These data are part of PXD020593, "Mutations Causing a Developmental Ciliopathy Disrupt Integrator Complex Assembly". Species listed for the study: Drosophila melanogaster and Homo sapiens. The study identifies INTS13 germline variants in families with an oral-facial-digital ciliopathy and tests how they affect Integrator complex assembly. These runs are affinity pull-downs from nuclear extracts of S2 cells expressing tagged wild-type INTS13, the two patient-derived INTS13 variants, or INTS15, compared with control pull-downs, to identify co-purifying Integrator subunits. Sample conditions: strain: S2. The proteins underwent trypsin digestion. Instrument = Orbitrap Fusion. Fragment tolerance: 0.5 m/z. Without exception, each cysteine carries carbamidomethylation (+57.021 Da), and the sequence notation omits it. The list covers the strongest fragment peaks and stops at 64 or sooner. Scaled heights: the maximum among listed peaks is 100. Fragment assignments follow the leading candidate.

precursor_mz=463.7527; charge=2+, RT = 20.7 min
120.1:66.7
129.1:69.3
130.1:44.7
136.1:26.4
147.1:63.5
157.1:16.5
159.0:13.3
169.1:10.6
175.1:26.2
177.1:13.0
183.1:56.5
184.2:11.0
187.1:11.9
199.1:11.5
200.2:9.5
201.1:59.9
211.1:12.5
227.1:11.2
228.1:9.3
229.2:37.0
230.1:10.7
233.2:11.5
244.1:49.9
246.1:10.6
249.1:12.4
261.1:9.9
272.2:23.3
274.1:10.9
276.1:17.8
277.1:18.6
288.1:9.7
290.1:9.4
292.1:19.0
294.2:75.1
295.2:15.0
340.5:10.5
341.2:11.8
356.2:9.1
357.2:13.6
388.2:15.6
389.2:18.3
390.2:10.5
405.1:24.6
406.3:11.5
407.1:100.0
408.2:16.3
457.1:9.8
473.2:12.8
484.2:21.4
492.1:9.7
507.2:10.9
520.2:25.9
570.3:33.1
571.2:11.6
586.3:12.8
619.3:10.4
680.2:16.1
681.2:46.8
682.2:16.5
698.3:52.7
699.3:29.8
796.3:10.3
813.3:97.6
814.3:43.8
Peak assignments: 147.1 [y1] | 294.2 [y2] | 570.3 [y4] | 698.3 [y5] | 813.3 [y6] | 229.2 [b2] | 357.2 [b3] | 520.2 [b4] | 129.1 [y1-H2O] | 276.1 [y2-H2O] | 277.1 [y2-NH3] | 389.2 [y3-H2O] | 796.3 [y6-NH3] | 211.1 [b2-H2O] | 201.1 [a2] | 407.1 [y3 or y6^2+] | 120.1 [immonium F] | 136.1 [immonium Y] | 571.2 [y4 13C] | 699.3 [y5 13C] | 814.3 [y6 13C]
Interpretation: LDQYLFK
ID confidence: highly likely, 90%
Mods: none
Elemental formula: C45H67N9O12
Calculated mass: 925.4909 Da
Error: -0.1 ppm
Matched intensity: 55%
Backbone bonds with an ion: 6 of 6
Observed mass: 925.491 Da